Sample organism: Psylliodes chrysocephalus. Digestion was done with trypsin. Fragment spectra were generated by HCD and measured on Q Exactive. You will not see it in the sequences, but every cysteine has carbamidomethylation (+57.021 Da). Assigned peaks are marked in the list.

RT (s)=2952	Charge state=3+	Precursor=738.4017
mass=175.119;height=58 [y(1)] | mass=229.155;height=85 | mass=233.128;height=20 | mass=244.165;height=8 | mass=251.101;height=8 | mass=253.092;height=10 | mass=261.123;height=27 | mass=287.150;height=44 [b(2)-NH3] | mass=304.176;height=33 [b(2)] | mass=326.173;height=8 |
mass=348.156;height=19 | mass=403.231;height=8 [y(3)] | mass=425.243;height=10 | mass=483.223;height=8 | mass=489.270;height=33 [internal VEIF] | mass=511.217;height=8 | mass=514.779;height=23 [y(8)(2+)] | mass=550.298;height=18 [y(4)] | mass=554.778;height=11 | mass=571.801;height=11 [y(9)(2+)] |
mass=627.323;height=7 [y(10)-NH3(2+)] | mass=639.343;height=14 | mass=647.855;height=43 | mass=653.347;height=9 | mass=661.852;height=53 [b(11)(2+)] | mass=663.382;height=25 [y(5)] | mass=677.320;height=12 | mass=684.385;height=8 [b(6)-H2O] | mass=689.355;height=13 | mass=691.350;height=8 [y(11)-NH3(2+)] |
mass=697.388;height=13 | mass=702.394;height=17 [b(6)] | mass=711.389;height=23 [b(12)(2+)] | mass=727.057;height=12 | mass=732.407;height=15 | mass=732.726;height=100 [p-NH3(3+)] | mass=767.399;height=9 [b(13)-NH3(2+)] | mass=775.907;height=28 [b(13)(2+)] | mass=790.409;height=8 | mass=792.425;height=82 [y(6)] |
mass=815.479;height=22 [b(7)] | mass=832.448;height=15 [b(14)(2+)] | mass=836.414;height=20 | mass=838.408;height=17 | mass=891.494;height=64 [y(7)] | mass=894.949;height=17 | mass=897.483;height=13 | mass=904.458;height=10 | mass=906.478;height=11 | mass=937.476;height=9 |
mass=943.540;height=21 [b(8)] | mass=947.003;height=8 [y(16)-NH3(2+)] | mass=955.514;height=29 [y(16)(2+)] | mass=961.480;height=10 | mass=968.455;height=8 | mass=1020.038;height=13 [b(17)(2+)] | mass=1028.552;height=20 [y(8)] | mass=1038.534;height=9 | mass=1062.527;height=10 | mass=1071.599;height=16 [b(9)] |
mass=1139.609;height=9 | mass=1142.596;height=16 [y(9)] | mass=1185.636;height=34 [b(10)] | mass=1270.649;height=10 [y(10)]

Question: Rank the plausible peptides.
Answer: FRPSLTLQQNHVEIFLDR, probability 99%

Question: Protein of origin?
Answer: (S)-3-amino-2-methylpropionate transaminase (PSYICH_LOCUS11877, A0A9P0D638), residues 464 to 481.

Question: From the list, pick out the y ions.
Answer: y1, y3, y4, y5, y6, y7, y8, y9, y10 and y16.

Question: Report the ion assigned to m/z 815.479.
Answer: Identity of m/z 815.479: b(7) - the first 7 residues (FRPSLTL), charge 1+.

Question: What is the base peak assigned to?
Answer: The annotation at m/z 732.726 is p-NH3(3+), which stands for the whole peptide after loss of ammonia.